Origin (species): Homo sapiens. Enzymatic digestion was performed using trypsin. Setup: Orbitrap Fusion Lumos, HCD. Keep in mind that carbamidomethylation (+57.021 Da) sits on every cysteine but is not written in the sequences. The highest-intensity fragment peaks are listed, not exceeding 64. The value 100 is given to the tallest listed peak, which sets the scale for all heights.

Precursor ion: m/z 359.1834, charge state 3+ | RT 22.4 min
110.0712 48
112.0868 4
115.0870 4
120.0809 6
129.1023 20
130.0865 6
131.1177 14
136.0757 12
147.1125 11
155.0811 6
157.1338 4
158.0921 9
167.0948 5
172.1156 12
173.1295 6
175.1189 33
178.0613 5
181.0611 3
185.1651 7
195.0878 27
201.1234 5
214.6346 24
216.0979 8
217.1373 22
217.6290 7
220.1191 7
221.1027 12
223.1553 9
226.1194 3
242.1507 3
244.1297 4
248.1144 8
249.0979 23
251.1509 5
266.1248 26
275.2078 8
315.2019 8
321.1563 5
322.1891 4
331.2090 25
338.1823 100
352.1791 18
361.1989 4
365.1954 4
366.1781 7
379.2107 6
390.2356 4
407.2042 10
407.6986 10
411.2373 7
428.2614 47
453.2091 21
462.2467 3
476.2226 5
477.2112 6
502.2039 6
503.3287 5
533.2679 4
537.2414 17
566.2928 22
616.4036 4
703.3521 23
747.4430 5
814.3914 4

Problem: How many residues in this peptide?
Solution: Residue count: 8.

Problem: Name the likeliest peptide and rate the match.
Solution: MLQHIDYR
How sure: confident
Lower-ranked matches: none

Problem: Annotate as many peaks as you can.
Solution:
imm H: 110.0712
imm R-NH3: 112.0868
imm Y: 136.0757
y1-NH3: 158.0921
y1: 175.1189
a2: 217.1373
internal HI-CO: 223.1553
internal LQ: 242.1507
internal HI: 251.1509
internal QH: 266.1248
y2-NH3: 321.1563
y2: 338.1823
y5++: 352.1791
internal HID: 366.1781
internal LQH: 379.2107
y6-H2O++: 407.2042
y6-NH3++: 407.6986
y3: 453.2091
y4: 566.2928
y5: 703.3521
y6-NH3: 814.3914

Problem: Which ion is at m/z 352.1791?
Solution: m/z 352.1791 is due to y5++, that is, the last 5 residues (HIDYR), charge 2+.

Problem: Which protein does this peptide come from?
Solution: Small nuclear ribonucleoprotein-associated proteins B and B' (SNRPB, P14678), residues 9 to 16; the same sequence is also encoded elsewhere (other genes: 1).

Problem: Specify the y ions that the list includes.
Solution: y1, y2, y3, y4 and y5.